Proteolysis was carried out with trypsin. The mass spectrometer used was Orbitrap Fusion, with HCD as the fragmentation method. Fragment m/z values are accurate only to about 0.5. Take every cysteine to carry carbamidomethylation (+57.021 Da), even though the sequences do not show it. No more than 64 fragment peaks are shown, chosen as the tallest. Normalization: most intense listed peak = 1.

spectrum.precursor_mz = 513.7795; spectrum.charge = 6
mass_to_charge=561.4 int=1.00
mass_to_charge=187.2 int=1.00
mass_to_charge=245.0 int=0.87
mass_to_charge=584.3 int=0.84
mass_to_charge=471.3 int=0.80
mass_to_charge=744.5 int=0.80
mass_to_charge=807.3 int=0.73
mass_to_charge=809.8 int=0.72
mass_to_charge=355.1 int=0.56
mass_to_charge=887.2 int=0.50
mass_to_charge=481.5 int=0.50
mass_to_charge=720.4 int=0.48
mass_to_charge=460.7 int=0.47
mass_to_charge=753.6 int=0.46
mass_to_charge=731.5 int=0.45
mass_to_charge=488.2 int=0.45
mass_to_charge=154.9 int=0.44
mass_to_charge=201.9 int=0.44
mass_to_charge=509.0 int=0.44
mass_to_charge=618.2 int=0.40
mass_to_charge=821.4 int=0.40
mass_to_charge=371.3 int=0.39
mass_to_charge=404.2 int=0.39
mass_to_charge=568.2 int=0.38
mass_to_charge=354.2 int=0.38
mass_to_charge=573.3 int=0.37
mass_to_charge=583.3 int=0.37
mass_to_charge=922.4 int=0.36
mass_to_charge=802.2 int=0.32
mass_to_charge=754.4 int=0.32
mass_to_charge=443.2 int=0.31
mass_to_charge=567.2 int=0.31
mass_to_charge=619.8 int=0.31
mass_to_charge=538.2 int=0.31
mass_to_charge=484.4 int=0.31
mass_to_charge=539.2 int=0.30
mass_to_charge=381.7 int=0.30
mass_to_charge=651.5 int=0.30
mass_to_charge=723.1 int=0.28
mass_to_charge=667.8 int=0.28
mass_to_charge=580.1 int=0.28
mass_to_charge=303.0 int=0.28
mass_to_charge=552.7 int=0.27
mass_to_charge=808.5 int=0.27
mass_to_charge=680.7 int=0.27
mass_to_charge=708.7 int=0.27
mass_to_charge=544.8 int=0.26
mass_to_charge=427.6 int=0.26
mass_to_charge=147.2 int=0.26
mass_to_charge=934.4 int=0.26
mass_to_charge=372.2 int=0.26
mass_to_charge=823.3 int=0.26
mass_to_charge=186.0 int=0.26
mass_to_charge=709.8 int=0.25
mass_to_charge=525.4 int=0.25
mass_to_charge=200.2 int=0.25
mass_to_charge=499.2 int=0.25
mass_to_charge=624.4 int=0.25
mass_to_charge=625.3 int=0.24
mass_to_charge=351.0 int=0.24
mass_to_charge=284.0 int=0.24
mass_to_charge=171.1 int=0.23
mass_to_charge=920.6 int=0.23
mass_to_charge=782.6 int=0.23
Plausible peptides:
1. KVGDALTLAVGHLDDLPGALSNLSDLHAHK | very high
Molecular formula: C135H221N39O43
Matched intensity: 27%
Bond coverage: 12 of 29
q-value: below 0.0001
Precursor neutral mass: 3076.633 Da
Order not shown by the fragments: K1-A5, T7-D15, P17-G18, L20-N22, D25-H27
Fragment assignments: 147.2 y1 | 200.2 a2 | 284.0 y2 | 355.1 y3 | 471.3 b5 | 584.3 b6 | 720.4 y6 | 753.6 b15 2+ | 807.3 y7 | 808.5 y7 isotope | 809.8 b16 2+ | 887.2 b18 2+ | 920.6 y8 | 922.4 b19 2+